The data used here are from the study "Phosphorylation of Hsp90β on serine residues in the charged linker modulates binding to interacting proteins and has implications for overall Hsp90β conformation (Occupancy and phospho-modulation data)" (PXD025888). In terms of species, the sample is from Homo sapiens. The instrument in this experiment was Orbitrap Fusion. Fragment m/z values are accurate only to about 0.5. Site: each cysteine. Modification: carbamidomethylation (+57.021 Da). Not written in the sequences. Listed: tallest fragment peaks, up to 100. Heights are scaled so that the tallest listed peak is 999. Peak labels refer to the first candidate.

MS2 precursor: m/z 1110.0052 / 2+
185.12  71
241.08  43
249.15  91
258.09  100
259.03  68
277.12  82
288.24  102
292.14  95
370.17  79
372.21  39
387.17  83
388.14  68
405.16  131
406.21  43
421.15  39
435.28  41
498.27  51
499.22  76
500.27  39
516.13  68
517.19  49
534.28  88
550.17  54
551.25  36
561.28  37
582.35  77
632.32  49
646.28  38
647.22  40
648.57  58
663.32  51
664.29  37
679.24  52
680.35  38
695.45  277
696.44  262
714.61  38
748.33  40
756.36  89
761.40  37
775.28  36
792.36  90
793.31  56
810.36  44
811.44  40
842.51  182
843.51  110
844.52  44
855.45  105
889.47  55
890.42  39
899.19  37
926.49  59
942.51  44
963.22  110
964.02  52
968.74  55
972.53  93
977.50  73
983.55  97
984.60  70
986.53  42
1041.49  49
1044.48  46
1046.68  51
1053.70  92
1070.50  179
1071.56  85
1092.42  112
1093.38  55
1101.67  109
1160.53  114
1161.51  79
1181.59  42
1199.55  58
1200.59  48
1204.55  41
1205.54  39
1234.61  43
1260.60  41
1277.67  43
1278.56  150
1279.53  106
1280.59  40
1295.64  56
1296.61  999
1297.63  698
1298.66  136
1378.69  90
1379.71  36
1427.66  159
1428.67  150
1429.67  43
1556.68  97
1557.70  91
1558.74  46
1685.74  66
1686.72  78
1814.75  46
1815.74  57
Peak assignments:
* 435.28 = y3
* 582.35 = y4
* 855.45 = y7
* 926.49 = y8
* 983.55 = y9
* 1070.50 = y10
* 1199.55 = y11
* 1296.61 = y12
* 1427.66 = y13
* 1556.68 = y14
* 1685.74 = y15
* 1814.75 = y16
* 1053.70 = y18^2+
* 277.12 = b2
* 405.16 = b3
* 534.28 = b4
* 663.32 = b5
* 792.36 = b6
* 1181.59 = y11-H2O
* 1278.56 = y12-H2O
* 387.17 = b3-H2O
* 516.13 = b4-H2O
* 646.28 = b5-NH3
* 775.28 = b6-NH3
* 249.15 = a2
* 406.21 = b3 M+1
* 793.31 = b6 M+1
* 984.60 = y9 M+1
* 1071.56 = y10 M+1
* 1200.59 = y11 M+1
* 1279.53 = y12-H2O M+1
* 1297.63 = y12 M+1
* 1428.67 = y13 M+1
* 1557.70 = y14 M+1
* 1686.72 = y15 M+1
* 1815.74 = y16 M+1
Ranked matches:
* IYQEEEMPESGAGSEFNR[Label:13C(6)15N(4)]K[Label:13C(6)15N(2)] [99%]
Monoisotopic mass: 2217.9967 Da | Mass error: -0.4 ppm | Share of listed intensity explained: 51% | Cleavages seen: 14 of 18 | Source protein: General transcription factor IIF subunit 1 (GTF2F1, P35269) | Position in protein: 56-74 | Protein's organism: Homo sapiens | Measured neutral mass: 2217.996 Da